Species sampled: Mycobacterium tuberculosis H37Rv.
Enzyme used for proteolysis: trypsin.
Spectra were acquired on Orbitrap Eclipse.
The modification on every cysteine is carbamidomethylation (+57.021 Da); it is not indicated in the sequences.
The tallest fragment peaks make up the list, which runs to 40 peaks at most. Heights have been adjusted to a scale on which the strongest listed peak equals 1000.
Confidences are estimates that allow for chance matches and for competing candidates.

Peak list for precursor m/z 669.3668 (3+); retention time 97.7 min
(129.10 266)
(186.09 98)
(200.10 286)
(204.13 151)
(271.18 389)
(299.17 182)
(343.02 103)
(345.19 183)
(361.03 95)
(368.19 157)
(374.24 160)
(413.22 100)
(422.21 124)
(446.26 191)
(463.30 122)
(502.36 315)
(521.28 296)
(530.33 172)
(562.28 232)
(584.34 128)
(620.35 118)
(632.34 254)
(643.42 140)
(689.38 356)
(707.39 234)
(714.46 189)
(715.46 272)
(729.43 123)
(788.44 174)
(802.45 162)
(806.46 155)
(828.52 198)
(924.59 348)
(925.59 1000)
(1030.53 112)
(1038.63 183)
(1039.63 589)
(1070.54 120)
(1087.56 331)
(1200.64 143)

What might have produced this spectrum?
HNVAVVSVIGNNGIWGLEK [99%]

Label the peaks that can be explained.
- y1-H2O, 129.10
- b7-H2O++, 345.19
- b4, 422.21
- y4, 446.26
- b5, 521.28
- b6, 620.35
- y5, 632.34
- b7-H2O, 689.38
- b7, 707.39
- b8-H2O, 788.44
- y7, 802.45
- b8, 806.46
- y9, 1030.53
- y10-NH3, 1070.54
- y10, 1087.56
- y11, 1200.64

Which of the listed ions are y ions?
y4, y5, y7, y9, y10 and y11.